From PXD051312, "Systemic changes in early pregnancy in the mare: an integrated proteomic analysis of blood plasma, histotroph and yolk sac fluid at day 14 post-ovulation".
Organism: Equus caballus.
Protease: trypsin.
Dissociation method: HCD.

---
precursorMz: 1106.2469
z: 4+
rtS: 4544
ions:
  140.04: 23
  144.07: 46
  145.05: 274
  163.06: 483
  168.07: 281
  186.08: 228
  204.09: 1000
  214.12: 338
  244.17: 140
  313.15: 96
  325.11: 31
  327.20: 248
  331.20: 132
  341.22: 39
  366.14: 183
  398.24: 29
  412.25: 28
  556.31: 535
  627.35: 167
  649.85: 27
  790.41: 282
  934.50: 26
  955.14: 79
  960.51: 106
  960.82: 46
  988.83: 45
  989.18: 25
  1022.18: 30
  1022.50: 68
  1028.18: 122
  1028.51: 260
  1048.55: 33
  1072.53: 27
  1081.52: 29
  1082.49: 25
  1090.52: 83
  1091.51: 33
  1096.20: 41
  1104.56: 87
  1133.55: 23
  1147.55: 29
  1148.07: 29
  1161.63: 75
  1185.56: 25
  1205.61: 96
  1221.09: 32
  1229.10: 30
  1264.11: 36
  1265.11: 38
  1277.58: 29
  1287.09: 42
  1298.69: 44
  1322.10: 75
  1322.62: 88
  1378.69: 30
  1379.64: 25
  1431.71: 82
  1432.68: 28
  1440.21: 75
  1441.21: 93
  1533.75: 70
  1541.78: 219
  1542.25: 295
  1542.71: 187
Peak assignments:
204.09: HexNAc
556.31: y5+
214.12: b2+
790.41: y7+
168.07: HexNAc-2H2O
1028.51: Y1+++ M+1
327.20: b3+
186.08: HexNAc-H2O
1541.78: Y1++
366.14: HexHexNAc
627.35: y6+
244.17: y2+
331.20: y3+
1028.18: Y1+++
960.51: y9+
313.15: internal PQS
1205.61: y12+
1104.56: y11+
1161.63: b11+
1440.21: Y0++
144.07: HexNAc fragment
1298.69: b12+
341.22: internal NLL
1048.55: b10+
1432.68: y14-H2O+
649.85: b12++
934.50: b9+
Candidates:
1. VNLLAANTHNIHMN(HexNAc2Hex7)MTGSGIYAPQSPK via the M+2 peak - probable, 90%
Matched intensity: 65%; Bonds covered: 14 of 26; Taxon: Equus caballus; Observed mass: 4420.958 Da (M+2 peak); Stretches of unproven order: V1-N2, L4-H9, M13-M15, G17-S18, G19-I20, P23-Q24, P26-K27